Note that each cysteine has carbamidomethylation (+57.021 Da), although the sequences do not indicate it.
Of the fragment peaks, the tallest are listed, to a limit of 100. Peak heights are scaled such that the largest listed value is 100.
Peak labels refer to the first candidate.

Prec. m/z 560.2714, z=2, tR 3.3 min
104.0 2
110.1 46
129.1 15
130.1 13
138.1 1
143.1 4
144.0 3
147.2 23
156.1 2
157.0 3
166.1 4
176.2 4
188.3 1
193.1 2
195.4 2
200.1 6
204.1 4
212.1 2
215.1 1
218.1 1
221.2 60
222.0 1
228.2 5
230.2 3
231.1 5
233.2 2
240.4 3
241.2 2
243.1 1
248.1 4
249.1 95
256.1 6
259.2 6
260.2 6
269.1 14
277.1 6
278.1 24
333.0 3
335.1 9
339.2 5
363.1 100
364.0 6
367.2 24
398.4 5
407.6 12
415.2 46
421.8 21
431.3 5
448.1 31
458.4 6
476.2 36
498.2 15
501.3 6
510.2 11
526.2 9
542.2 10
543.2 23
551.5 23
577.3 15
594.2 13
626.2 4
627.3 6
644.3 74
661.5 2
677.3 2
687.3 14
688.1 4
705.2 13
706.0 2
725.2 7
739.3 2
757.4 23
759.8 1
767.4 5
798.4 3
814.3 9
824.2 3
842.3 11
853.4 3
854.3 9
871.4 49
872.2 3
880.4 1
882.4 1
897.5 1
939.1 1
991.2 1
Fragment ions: 147.2 y_1 +K | 278.1 y_2 +M | 415.2 y_3 +H | 543.2 y_4 +Q | 644.3 y_5 +T | 757.4 y_6 +I | 871.4 y_7 +N | 249.1 b_2 +(-17.03)-QH | 363.1 b_3 +N | 476.2 b_4 +I | 577.3 b_5 +T | 705.2 b_6 +Q | 842.3 b_7 +H | 421.8 b_7++ | 129.1 y_1-H2O | 260.2 y_2-H2O | 526.2 y_4-NH3 | 626.2 y_5-H2O | 627.3 y_5-NH3 | 739.3 y_6-H2O | 853.4 y_7-H2O | 854.3 y_7-NH3 | 231.1 b_2-H2O | 687.3 b_6-H2O | 221.2 a_2 | 335.1 a_3 | 551.5 precursor-H2O++ | 104.0 imm(M) | 110.1 imm(H) | 364.0 b_3 isotope | 688.1 b_6-H2O isotope | 706.0 b_6 isotope
Hits:
1. (-17.03)-QHNITQHMK	secure, 99%
Modifications: cyclisation to pyroglutamate on the N-terminus
Elemental formula: C47H74N16O14S
Matched intensity: 73%
Neutral mass: 1118.528 Da
Stretches of unproven order: Q1-H2

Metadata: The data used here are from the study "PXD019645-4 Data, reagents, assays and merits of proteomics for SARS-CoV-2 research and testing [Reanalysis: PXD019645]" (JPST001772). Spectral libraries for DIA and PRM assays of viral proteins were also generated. The digest was prepared with trypsin. Spectra from Orbitrap Fusion Lumos. Low-resolution MS/MS; allow 0.5 m/z on fragment masses.